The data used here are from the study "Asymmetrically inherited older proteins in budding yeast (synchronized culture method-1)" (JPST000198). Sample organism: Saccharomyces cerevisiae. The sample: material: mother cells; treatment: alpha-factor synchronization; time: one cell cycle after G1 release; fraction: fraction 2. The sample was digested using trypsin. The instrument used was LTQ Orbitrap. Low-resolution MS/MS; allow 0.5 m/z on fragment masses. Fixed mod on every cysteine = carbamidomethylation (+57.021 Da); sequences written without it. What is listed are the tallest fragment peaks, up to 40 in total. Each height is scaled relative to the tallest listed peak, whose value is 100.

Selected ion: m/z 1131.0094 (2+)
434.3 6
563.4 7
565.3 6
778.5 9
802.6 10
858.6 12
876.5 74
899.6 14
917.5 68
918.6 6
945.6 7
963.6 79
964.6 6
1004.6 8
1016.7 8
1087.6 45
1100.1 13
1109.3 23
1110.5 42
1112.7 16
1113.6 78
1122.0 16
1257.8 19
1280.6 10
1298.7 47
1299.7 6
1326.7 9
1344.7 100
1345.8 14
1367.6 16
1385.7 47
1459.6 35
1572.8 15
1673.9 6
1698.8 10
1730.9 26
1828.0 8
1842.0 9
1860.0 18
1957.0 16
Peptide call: TKGDEGTLDSFFSPSEEEASK
Confidence: 0.99
PTMs: none | Formula: C96H145N23O40 | Theoretical neutral mass: 2260.0019 Da | Error: +1.0 ppm | Share of listed intensity explained: 79% | Protein match: Multisite-specific tRNA:(cytosine-C(5))-methyltransferase (NCL1, P38205) | Location: 364-384 | Residues whose order the peaks leave open: T1-K2, G3-D4, P14-E16, A19-K21
Peaks accounted for: {"y12": 1344.7, "y9": 963.6, "y8": 876.5, "b9": 917.5, "b12": 1298.7, "b13": 1385.7, "y10": 1110.5, "y13": 1459.6, "y16": 1730.9, "y11": 1257.8, "y17": 1860.0, "b18": 1957.0, "parent-H2O 2+": 1122.0, "b13-H2O": 1367.6, "y14": 1572.8, "y12 M+1": 1345.8, "b9-H2O": 899.6, "b8": 802.6, "b16": 1698.8, "b12-H2O": 1280.6, "y17-H2O": 1842.0, "y12-H2O": 1326.7, "b17": 1828.0, "b10": 1004.6, "y19 2+": 1016.7, "y9-H2O": 945.6, "y5": 563.4, "y15": 1673.9, "b9 M+1": 918.6, "b12 M+1": 1299.7, "y4": 434.3, "y9 M+1": 964.6}